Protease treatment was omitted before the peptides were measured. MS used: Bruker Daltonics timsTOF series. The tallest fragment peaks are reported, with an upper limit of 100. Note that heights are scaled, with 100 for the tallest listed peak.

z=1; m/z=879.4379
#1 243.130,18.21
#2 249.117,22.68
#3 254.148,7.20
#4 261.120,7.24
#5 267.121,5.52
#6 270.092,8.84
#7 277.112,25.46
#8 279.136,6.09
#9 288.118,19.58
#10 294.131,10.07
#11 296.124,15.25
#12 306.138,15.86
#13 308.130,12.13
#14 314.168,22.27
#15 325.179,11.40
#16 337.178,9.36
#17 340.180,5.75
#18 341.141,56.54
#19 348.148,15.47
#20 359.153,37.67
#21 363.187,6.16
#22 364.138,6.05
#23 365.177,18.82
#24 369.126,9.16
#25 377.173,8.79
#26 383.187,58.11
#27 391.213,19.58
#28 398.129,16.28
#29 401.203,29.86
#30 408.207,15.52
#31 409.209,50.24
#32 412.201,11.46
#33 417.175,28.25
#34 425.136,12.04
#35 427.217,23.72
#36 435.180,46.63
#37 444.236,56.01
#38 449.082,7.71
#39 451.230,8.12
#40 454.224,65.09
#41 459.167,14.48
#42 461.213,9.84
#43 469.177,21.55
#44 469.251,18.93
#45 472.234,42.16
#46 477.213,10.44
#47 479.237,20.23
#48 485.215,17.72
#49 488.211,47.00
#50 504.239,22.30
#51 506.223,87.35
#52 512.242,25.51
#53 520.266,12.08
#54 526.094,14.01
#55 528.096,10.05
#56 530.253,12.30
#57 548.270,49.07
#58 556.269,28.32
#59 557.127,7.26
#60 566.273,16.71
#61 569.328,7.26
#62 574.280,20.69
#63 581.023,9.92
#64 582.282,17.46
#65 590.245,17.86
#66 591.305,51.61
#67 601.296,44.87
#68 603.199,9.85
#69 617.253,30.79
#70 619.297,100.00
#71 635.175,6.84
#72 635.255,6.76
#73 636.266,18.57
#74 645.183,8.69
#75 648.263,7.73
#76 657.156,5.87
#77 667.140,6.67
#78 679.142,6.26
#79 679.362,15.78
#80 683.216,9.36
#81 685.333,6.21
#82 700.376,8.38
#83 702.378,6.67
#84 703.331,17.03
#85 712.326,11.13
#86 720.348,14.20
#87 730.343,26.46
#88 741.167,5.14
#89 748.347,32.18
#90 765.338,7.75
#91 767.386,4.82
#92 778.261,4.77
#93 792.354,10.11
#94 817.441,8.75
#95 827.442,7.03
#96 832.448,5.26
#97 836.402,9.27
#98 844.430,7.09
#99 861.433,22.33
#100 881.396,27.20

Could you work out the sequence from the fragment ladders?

With a charge of 1+, the precursor at m/z 879.4379 amounts to 878.431 Da as a neutral molecule.

From the C-terminus, the y series, with water plus one proton (19.018) as its origin:
y? 408.207: +389.189 = a gap, left open
y? 479.237: +71.030 = A
y? 566.273: +87.036 = S
y? 679.362: +113.089 = L/I
From the final y ion to the full peptide (MH+): 200.08 = a gap that fits A + E, or C + P (order open)

b series (read from the N-terminus; start 1.007, a proton):
b? 314.168: +313.161 = a gap, left open
b? 401.203: +87.035 = S
b? 472.234: +71.031 = A
b? 619.297: +147.063 = F
b? 748.347: +129.050 = E
Remainder from the last b ion to MH+ minus water: 113.08 = L/I

So far the sequence reads {200.08}LSAFEL, with masses in place of the unread parts. Any L could be I.

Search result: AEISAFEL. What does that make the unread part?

200.08 Da is AE, whose residues add up to 200.080.
Peptide mass: 878.439 Da (calculated).

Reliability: very strong, 99%
Peak identities: 243.13 -> y2-H2O; 306.14 -> internal SAF; 314.17 -> b3; 348.15 -> internal AFE; 383.19 -> b4-H2O; 401.20 -> b4; 408.21 -> y3; 435.18 -> internal SAFE; 444.24 -> a5; 454.22 -> b5-H2O; 472.23 -> b5; 479.24 -> y4; 548.27 -> y5-H2O; 566.27 -> y5; 591.31 -> a6; 601.30 -> b6-H2O; 619.30 -> b6; 679.36 -> y6; 720.35 -> a7; 730.34 -> b7-H2O; 748.35 -> b7; 861.43 -> precursor-H2O